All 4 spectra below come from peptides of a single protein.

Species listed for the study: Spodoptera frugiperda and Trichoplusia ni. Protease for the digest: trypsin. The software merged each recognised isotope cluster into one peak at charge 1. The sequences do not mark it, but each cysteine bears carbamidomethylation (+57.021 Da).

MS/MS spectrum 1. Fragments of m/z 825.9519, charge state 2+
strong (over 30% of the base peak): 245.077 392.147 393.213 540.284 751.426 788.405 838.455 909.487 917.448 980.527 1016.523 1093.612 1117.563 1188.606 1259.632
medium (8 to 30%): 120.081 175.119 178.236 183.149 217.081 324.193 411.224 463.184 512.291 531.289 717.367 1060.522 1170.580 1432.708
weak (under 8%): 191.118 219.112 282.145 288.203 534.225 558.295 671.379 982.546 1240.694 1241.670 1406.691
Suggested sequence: (-17.03)-QLVSFLAASPSHALAR
Confidence in the match: 99%
Not ruled out: n/a
Fragment matches: {"immonium F": 120.081, "y_1": 175.119, "b_3": 324.193, "b_4-H2O": 393.213, "b_4": 411.224, "b_5-H2O": 540.284, "b_5": 558.295, "b_6": 671.379, "y_7": 751.426, "y_8": 838.455, "y_9": 909.487, "y_10": 980.527, "y_11": 1093.612, "y_12": 1240.694}

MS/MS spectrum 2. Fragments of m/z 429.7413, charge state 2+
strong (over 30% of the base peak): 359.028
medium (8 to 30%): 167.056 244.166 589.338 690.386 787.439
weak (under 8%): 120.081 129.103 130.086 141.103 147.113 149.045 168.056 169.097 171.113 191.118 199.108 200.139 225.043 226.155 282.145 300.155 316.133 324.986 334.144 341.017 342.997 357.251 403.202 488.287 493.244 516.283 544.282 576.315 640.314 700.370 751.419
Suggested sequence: APTTMLPK
Confidence in the match: 99%
Not ruled out: n/a
Fragment matches: {"y_1-H2O": 129.103, "y_1-NH3": 130.086, "a_2": 141.103, "y_1": 147.113, "b_2": 169.097, "y_2-H2O": 226.155, "y_2": 244.166, "PTT-H2O internal": 282.145, "PTT internal": 300.155, "TTM-H2O internal": 316.133, "TTM internal": 334.144, "y_3": 357.251, "y_4": 488.287, "PTTML internal": 544.282, "y_5": 589.338, "y_6": 690.386, "y_7": 787.439}

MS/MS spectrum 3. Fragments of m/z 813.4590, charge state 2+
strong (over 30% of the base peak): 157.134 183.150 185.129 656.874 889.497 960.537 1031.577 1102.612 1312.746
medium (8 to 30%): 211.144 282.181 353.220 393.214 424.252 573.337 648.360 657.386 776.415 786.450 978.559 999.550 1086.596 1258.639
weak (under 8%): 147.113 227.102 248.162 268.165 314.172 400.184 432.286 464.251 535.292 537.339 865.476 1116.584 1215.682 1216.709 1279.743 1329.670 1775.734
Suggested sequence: ALEPLAAALQSELATK
Confidence in the match: 99%
Not ruled out: n/a
Fragment matches: {"y_1": 147.113, "a_2": 157.134, "PL-CO internal": 183.150, "b_2": 185.129, "PL internal": 211.144, "EP internal": 227.102, "y_2": 248.162, "PLA internal": 282.181, "b_3": 314.172, "PLAA internal": 353.220, "b_4-H2O": 393.214, "y_4": 432.286, "PLAAAL internal": 537.339, "y_6": 648.360, "y_13^2": 656.874, "y_7": 776.415, "y_8": 889.497, "y_9": 960.537, "b_10": 978.559, "y_10": 1031.577, "y_11": 1102.612, "y_12": 1215.682, "y_13": 1312.746}

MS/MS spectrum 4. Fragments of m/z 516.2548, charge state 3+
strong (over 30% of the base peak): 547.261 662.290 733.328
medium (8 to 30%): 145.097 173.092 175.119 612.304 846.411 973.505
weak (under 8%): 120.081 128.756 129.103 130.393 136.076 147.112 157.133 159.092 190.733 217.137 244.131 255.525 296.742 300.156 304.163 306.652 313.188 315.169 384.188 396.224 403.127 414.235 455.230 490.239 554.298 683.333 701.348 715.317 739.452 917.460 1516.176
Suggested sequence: TAAAVESALADGWER
Confidence in the match: 99%
Not ruled out: n/a
Fragment matches: {"a_2": 145.097, "immonium W": 159.092, "b_2": 173.092, "y_1": 175.119, "b_3": 244.131, "AVE internal": 300.156, "y_2": 304.163, "AAAV internal": 313.188, "b_4": 315.169, "b_5-H2O": 396.224, "b_5": 414.235, "y_3": 490.239, "y_4": 547.261, "b_7-H2O": 612.304, "y_5": 662.290, "b_8-H2O": 683.333, "b_8": 701.348, "y_6-H2O": 715.317, "y_6": 733.328, "y_7": 846.411, "y_8": 917.460}

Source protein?
Enhancer of mRNA-decapping protein 4 isoform X1 (LOC113501101, A0A7E5WB31, Trichoplusia ni).

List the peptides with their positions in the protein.
APTTMLPK (2-9), TAAAVESALADGWER (974-988), ALEPLAAALQSELATK (1011-1026), QLVSFLAASPSHALAR (1297-1312).

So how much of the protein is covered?
55 of 1329 residues; coverage 4%.